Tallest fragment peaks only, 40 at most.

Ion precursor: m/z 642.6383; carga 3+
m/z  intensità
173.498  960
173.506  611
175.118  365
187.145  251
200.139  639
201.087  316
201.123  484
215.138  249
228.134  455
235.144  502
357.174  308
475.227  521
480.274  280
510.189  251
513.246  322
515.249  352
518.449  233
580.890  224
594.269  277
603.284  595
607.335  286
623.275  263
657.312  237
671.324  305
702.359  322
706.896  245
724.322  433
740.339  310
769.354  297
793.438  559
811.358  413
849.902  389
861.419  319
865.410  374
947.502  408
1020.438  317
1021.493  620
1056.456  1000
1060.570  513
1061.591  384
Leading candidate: NLEAVETLGSTSTIC(+58.01)SDK, probability 90%
Chemical formula: C78H132N20O34S
Precursor mass error: -0.2 ppm
Share of listed intensity explained: 28%
Cleavages seen: 7 of 17
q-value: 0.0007
Measured neutral mass: 1924.893 Da
Stretches of unproven order: N1-L2, A4-L8, G9-T11, C15-K18
Annotated peaks: 200.139 a2, 228.134 b2, 357.174 b3, 510.189 y4, 623.275 y5, 724.322 y6, 740.339 b7-NH3, 811.358 y7, 849.902 y16^2, 1056.456 y10

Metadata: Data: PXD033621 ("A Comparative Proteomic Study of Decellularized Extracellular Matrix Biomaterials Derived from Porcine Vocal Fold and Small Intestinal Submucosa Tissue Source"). Sample origin: Sus scrofa. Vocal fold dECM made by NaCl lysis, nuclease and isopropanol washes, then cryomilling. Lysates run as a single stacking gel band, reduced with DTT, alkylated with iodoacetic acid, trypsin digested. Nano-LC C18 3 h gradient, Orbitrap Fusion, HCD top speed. Sample details: material: vocal fold; treatment: decellularized. Cleavage enzyme: trypsin. MS used: Orbitrap Fusion.